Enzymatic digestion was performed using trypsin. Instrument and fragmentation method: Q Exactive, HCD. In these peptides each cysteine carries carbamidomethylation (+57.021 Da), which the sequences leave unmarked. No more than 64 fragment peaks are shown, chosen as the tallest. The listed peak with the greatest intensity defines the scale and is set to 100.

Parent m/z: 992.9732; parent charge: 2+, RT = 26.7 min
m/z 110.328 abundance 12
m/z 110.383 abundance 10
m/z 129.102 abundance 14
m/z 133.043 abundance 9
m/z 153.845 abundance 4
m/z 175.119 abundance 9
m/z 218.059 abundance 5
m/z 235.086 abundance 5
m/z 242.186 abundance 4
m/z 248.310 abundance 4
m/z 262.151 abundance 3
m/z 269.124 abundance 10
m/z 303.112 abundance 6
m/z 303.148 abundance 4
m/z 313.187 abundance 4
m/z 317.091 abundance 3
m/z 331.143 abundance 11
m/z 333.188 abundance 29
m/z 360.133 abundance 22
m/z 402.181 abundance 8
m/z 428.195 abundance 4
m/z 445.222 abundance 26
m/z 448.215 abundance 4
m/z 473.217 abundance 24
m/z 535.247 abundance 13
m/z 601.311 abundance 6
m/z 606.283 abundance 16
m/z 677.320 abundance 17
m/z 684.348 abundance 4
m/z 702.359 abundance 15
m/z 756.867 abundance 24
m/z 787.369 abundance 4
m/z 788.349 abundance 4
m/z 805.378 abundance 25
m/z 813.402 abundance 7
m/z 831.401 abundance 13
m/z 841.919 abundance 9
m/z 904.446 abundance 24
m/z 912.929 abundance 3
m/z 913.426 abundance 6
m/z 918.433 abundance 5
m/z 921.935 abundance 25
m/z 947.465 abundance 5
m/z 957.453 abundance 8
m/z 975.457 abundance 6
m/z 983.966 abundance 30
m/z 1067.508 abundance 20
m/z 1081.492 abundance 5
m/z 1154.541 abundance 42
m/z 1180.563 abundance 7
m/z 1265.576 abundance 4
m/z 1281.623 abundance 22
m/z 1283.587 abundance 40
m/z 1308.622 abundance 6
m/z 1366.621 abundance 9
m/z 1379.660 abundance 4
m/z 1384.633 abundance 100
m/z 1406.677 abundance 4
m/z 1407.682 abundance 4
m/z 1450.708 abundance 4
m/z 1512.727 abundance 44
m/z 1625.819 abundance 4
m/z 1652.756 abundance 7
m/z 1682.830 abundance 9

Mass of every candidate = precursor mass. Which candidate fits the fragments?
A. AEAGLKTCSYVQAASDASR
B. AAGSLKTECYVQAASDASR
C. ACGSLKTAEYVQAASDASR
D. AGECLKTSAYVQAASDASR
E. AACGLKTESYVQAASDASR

Answer: E

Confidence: firm, 99%
Labelled peaks:
Imm-C(cam) 133.043
y1 175.119
int(CG) 218.059
int(LK) 242.186
y2 262.151
b3 303.112
int(CGL) 331.143
y3 333.188
b4 360.133
int(ACGL) 402.181
a5 445.222
y4 448.215
b5 473.217
y5 535.247
b6 601.311
y6 606.283
y7 677.320
b7-H2O 684.348
b7 702.359
y14++ 756.867
y8-H2O 787.369
y8-NH3 788.349
y8 805.378
y15++ 813.402
b8 831.401
y16++ 841.919
y9 904.446
y17-H2O++ 912.929
y17-NH3++ 913.426
b9 918.433
y17++ 921.935
y18++ 957.453
parent-H2O++ 983.966
y10 1067.508
b10 1081.492
y11 1154.541
b11 1180.563
y12-H2O 1265.576
y12 1283.587
b12 1308.622
y13-H2O 1366.621
b13 1379.660
y13 1384.633
b14 1450.708
y14 1512.727
y15 1625.819
b16 1652.756
y16 1682.830